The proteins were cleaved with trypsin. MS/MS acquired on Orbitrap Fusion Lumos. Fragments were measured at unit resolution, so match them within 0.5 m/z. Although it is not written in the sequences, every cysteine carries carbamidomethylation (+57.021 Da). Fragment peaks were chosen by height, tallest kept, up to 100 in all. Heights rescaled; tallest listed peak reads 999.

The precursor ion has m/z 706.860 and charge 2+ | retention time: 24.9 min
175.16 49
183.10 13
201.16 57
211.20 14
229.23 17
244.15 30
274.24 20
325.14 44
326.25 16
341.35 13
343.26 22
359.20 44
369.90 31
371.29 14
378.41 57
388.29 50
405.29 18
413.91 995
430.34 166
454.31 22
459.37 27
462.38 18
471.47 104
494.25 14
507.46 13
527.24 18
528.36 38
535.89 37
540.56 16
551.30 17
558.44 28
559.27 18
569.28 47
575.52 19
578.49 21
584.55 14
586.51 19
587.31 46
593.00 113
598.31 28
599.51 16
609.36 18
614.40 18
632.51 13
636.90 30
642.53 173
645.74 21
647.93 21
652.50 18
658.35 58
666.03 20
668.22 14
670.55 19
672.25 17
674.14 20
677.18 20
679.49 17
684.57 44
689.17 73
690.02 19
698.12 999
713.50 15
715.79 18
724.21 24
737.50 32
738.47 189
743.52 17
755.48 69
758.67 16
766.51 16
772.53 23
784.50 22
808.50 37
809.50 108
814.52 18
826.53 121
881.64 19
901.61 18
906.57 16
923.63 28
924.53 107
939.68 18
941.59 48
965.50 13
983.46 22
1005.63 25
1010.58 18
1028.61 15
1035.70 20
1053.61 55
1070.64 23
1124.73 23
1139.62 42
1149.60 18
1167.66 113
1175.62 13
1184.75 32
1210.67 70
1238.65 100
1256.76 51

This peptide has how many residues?
12 amino acid residues.

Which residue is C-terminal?
Arginine, symbol R.

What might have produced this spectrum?
EVNEDAPIDRVR (near certain)

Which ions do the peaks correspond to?
precursor-H2O²⁺ (698.12) | y7²⁺ (413.91) | y6-NH3 (738.47) | y11²⁺ (642.53) | y3 (430.34) | y7 (826.53) | y10²⁺ (593.00) | y10-NH3 (1167.66) | y7-NH3 (809.50) | y8-NH3 (924.53) | y8²⁺ (471.47) | b11 (1238.65) | a11 (1210.67) | a2 (201.16) | y9-NH3 (1053.61) | y1 (175.16) | y8 (941.59) | b5-H2O (569.28) | b5 (587.31) | b3-H2O (325.14) | b10 (1139.62) | y4-NH3 (528.36) | y7-H2O (808.50) | y9²⁺ (535.89) | y10 (1184.75) | y8-H2O (923.63) | y9 (1070.64) | b9 (983.46) | b3 (343.26) | b4-H2O (454.31) | y2 (274.24)

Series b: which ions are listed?
b3, b5, b9, b10 and b11.

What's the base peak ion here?
m/z 698.12 is due to precursor-H2O²⁺, that is, the whole peptide after loss of water.